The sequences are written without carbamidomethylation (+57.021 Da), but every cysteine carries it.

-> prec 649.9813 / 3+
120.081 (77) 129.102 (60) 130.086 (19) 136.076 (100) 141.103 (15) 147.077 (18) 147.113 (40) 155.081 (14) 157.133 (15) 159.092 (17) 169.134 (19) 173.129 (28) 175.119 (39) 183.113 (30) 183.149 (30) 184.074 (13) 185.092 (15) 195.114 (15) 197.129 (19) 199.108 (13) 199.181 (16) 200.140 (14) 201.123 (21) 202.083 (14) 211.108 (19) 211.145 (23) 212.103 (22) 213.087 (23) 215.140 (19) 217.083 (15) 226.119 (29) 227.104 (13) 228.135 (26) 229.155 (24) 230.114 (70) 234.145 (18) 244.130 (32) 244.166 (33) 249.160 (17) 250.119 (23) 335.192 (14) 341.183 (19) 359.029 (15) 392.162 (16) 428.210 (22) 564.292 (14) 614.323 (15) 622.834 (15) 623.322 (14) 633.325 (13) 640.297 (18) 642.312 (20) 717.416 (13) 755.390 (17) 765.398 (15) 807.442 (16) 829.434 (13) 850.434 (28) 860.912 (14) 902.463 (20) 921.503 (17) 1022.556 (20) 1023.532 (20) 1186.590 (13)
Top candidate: LNSAQTM(ox)FHFISGYTSK
ID confidence: 99%
Modifications: oxidation on M7
Elemental formula: C87H130N22O27S
Calculated monoisotopic mass: 1946.9196 Da
Matched intensity: 33%
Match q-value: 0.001
Precursor neutral mass: 1946.922 Da
Assigned peaks: immonium F 120.081 | y1-H2O 129.102 | y1-NH3 130.086 | immonium Y 136.076 | y1 147.113 | y3-H2O++ 159.092 | a2 200.140 | b2-NH3 211.108 | b2 228.135 | y2 234.145 | y3 335.192 | y6 642.312 | y7 755.390 | y15++ 860.912 | y8 902.463 | y10 1186.590

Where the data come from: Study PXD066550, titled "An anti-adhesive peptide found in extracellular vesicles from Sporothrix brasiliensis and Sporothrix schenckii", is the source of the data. The sample is from Sporothrix sp. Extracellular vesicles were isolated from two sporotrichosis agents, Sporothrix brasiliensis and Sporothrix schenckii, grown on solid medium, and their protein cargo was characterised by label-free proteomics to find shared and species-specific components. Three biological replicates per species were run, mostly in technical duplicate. EVs lyophilized, bead-lysed in 8 M urea, reduced (DTT), alkylated (iodoacetamide), trypsin-digested, stage-tip desalted; nanoLC C18 90-min gradient on Orbitrap Exploris 480, DDA with HCD. Digestion was done with trypsin. Instrument: Orbitrap Exploris 480; fragmentation: HCD.